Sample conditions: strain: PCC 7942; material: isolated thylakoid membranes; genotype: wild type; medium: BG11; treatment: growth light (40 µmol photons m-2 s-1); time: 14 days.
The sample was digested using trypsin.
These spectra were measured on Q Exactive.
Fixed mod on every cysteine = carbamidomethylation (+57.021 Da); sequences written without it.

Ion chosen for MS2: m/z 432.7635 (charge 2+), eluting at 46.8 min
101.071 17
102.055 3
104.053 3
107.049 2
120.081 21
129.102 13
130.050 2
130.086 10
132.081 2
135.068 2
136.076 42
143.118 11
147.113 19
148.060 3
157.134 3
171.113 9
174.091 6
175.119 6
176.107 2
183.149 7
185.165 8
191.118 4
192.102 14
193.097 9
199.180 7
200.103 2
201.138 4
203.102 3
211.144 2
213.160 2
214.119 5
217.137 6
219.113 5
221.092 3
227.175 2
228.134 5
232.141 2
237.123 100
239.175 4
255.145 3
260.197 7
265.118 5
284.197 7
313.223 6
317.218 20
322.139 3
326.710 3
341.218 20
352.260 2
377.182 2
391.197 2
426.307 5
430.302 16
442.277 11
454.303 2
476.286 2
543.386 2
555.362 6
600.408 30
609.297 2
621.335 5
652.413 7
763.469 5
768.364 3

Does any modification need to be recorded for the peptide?
The answer is no.

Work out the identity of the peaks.
y1 +K 147.113, y2 +I 260.197, y3 +G 317.218, y4 +L 430.302, y5 +I 543.386, y6 +G 600.408, y7 +Y 763.469, b2 +TY 265.118, b3 +G 322.139, y1-H2O 129.102, y1-NH3 130.086, a2 237.123, int(GI-CO) 143.118, int(GI) 171.113, int(YG-CO) 193.097, int(IL-CO) 199.180, int(YG) 221.092, int(IL) 227.175, int(GIL) 284.197, int(GILG) 341.218, Imm-Y 136.076

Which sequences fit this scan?
TYGILGIK
Confidence in the match: 99%

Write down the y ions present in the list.
y1, y2, y3, y4, y5, y6 and y7.

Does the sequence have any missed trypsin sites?
The peptide contains none.

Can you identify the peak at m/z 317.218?
What appears at m/z 317.218 is y3, namely the last 3 residues (GIK), charge 1+.

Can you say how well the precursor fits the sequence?
The mass error is +0.9 ppm, as the calculated m/z is 432.7631.